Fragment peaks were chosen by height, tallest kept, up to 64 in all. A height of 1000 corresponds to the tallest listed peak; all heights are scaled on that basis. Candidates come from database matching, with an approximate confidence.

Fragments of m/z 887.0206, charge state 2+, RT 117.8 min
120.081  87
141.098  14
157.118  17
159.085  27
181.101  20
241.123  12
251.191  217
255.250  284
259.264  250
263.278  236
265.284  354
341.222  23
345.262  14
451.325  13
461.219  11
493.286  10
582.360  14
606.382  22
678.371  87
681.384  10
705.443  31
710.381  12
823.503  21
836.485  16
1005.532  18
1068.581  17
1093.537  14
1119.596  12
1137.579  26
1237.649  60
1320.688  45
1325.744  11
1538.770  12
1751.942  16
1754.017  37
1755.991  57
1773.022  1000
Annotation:
y1 +K(tmtpro) 451.325
y2 +M 582.360
y5 +GAL 823.503
y7 +MN 1068.581
b2 +(tmtpro)-TS 493.286
b3 +L 606.382
b4 +V 705.443
b5 +M 836.485
precursor 1773.022
Top candidate: (tmtpro)-TSLVMNGALMK(tmtpro)
Est. probability: 90%
Precursor error: +4.6 ppm
From protein: Transporter (Slc6a6, G3GS17)
Protein positions: 612-622
Protein's organism: Cricetulus griseus

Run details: Sampled organism(s): Cricetulus griseus. Sample details: run type: fraction series; strain: CHO-K1 GS; material: cells; extract: tryptic peptides, high pH reversed-phase fraction; fraction: fraction 4. Proteolysis: trypsin. Note that the instrument was timsTOF Pro.